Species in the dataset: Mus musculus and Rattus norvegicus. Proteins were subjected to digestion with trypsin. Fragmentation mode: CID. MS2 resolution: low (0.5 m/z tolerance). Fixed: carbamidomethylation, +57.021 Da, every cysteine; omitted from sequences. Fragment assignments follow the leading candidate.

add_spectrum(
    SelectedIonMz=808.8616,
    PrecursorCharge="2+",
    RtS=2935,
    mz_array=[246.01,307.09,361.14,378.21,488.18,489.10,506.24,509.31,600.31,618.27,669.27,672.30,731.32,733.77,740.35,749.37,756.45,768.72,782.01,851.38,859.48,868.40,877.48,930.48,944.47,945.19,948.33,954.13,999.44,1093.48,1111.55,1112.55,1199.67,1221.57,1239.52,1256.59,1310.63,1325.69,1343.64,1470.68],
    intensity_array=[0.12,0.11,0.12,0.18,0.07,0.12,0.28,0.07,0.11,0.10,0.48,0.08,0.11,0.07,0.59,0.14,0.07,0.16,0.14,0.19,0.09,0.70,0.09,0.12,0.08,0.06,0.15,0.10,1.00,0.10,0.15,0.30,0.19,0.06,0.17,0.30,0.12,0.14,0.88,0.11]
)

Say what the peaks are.
a2+ at 246.01; y2+ at 307.09; b3+ at 361.14; y3+ at 378.21; y4+ at 506.24; b6-H2O+ at 600.31; b6+ at 618.27; y5+ at 669.27; y12++ at 672.30; b7-H2O+ at 731.32; y6+ at 740.35; b7+ at 749.37; y7-NH3+ at 851.38; b8-H2O+ at 859.48; y7+ at 868.40; b8+ at 877.48; b9-H2O+ at 930.48; b9+ at 948.33; y8+ at 999.44; b10-H2O+ at 1093.48; b10+ at 1111.55; y9+ at 1112.55; y10+ at 1199.67; b11-H2O+ at 1221.57; b11+ at 1239.52; y11+ at 1256.59; b12+ at 1310.63; y12-H2O+ at 1325.69; y12+ at 1343.64; b13+ at 1470.68

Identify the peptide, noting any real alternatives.
1) CISGSLMQAYQACK (prob. 99%)